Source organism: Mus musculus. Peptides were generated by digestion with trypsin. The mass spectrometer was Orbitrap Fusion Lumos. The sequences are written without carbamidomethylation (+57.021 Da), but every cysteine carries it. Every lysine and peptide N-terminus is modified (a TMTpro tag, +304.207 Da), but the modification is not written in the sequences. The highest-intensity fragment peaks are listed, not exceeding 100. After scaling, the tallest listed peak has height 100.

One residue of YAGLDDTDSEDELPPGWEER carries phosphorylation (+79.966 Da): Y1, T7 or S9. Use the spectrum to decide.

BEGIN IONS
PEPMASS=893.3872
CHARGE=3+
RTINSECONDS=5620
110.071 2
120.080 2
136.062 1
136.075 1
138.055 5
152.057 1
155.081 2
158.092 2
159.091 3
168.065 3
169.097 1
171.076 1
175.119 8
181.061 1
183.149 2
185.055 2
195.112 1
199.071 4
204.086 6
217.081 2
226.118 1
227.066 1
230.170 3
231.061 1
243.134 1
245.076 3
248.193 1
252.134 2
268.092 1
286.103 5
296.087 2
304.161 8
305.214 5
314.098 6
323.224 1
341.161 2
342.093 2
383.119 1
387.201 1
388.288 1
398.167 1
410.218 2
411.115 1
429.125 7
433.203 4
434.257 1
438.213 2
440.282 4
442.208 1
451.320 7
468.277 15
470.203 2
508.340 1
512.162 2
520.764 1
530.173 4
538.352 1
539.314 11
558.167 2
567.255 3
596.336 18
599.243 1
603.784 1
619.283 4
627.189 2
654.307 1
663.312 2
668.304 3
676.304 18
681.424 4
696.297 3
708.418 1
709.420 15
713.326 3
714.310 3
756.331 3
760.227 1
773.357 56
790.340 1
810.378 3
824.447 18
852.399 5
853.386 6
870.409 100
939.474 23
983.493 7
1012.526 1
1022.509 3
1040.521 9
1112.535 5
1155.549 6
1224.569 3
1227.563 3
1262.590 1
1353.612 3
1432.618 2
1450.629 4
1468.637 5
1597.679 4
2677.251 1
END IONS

The site is S9, and the peptide is written YAGLDDTDS(ph)EDELPPGWEER. A fit to b_7 at 1040.521 and b_8 at 1155.549 is obtained with S9 and not with T7. b_3 at 596.336, b_5 at 824.447 and b_6 at 939.474 can be matched with the modification on S9, but not with it on Y1.

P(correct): 99%
Peak annotations: 136.075 = imm(Y), 155.081 = int. PG, 158.092 = y_1-17, 159.091 = imm(W), 175.119 = y_1, 195.112 = int. PP, 199.071 = int. DT-18, 217.081 = int. DT, 227.066 = int. ED-18, 231.061 = int. DD, 243.134 = int. EL, 245.076 = int. ED, 252.134 = int. PPG, 304.161 = y_2, 305.214 = intact tag, 341.161 = int. PGW, 433.203 = y_3, 438.213 = int. PPGW, 440.282 = a_1, 468.277 = b_1, 470.203 = int. PGWE, 539.314 = b_2, 567.255 = int. PPGWE, 596.336 = b_3, 599.243 = int. PGWEE, 619.283 = y_4, 676.304 = y_5, 681.424 = a_4, 696.297 = int. PPGWEE, 709.420 = b_4, 756.331 = y_6-17, 773.357 = y_6, 824.447 = b_5, 852.399 = y_7-18, 853.386 = y_7-17, 870.409 = y_7, 939.474 = b_6, 983.493 = y_8, 1012.526 = a_7, 1022.509 = b_7-18, 1040.521 = b_7, 1112.535 = y_9, 1155.549 = b_8, 1224.569 = b_9-98, 1227.563 = y_10, 1353.612 = b_10-98, 1468.637 = b_11-98, 1597.679 = b_12-98